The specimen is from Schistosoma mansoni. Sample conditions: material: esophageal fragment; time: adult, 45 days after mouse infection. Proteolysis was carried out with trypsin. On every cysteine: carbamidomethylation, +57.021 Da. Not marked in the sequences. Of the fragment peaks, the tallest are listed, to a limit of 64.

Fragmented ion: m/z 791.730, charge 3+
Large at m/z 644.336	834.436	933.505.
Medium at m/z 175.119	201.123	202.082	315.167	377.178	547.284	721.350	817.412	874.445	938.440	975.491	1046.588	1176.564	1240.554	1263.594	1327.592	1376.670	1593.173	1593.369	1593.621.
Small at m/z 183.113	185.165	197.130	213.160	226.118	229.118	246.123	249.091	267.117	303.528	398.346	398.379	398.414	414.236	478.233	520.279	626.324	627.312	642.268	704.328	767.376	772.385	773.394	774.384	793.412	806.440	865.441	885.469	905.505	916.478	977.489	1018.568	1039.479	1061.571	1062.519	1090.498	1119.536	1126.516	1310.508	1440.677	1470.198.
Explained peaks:
644.336 → y6
834.436 → b7
933.505 → b8
721.350 → b6
1263.594 → y13-CH4SO
175.119 → y1
377.178 → y3
1327.592 → y13
1176.564 → y12-CH4SO
1240.554 → y12
547.284 → y5
938.440 → y8
874.445 → y8-CH4SO
201.123 → internal LS
975.491 → y9-CH4SO
817.412 → b7-NH3
202.082 → internal SN
315.167 → internal SNI
1046.588 → b9
806.440 → a7
704.328 → b6-NH3
1440.677 → y14
627.312 → y6-NH3
773.394 → y7-H2O
414.236 → internal SNIV
520.279 → b4
1039.479 → y9
1126.516 → y10
626.324 → y6-H2O
1119.536 → y11-CH4SO
249.091 → internal TM(+15.99)
1062.519 → y10-CH4SO
905.505 → a8
774.384 → y7-NH3
478.233 → internal LYSN
229.118 → internal DL
213.160 → internal IV
226.118 → b2-H2O
183.113 → internal LS-H2O
916.478 → b8-NH3
185.165 → internal IV-CO
Suggested sequence: KDLYSNIVLSGGSTM(+15.99)FPGISDR
Reliability: firm, 99%
Modified residues: oxidation on M15
Molecular formula: C103H165N27O35S
Calculated mass: 2372.1682 Da
Bond coverage: 13 of 21
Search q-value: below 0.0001
Order not fixed by the main ion series: K1-Y4, S5-N6, M15-F16, G18-I19, S20-D21